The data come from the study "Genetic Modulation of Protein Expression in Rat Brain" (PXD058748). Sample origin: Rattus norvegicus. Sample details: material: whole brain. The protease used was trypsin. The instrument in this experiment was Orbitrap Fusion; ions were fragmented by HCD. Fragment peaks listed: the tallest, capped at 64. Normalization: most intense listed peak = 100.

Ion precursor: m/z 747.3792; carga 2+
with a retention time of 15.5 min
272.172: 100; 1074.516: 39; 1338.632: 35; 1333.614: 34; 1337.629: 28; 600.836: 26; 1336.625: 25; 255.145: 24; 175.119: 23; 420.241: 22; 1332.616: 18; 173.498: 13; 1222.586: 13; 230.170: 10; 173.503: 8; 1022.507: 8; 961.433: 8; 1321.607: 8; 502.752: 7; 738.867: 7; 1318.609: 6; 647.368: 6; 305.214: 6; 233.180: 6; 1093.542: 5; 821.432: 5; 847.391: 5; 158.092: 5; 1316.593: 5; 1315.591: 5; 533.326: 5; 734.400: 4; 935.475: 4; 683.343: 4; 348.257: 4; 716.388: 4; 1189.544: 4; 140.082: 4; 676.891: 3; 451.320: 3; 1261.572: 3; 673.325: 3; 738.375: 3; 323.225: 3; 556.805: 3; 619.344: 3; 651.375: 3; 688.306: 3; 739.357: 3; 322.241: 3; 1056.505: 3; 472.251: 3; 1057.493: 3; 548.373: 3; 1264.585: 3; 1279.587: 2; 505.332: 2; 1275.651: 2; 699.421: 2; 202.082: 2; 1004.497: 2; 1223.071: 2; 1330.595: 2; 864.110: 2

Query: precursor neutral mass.
1492.744 Da, i.e. (m/z − 1.00728) × 2.

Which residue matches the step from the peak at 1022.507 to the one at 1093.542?
The residue mass of alanine (A) is 71.037, which matches the gap of 71.035.

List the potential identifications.
(tmtpro)-DLNSSNSAEPR - almost certain

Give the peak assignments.
158.092 y1-NH3, 175.119 y1, 202.082 NS internal, 255.145 y2-NH3, 272.172 y2, 305.214 whole tag, 420.241 b1, 472.251 y4, 505.332 a2, 533.326 b2, 647.368 b3, 673.325 y6, 716.388 b4-H2O, 734.400 b4, 738.375 prec-H2O^2, 738.867 prec-NH3^2, 821.432 b5, 847.391 y8, 935.475 b6, 961.433 y9, 1004.497 b7-H2O, 1022.507 b7, 1056.505 y10-H2O, 1057.493 y10-NH3, 1074.516 y10, 1093.542 b8, 1222.586 b9

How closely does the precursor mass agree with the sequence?
Theoretical m/z = 747.3794, thus error = -0.3 ppm.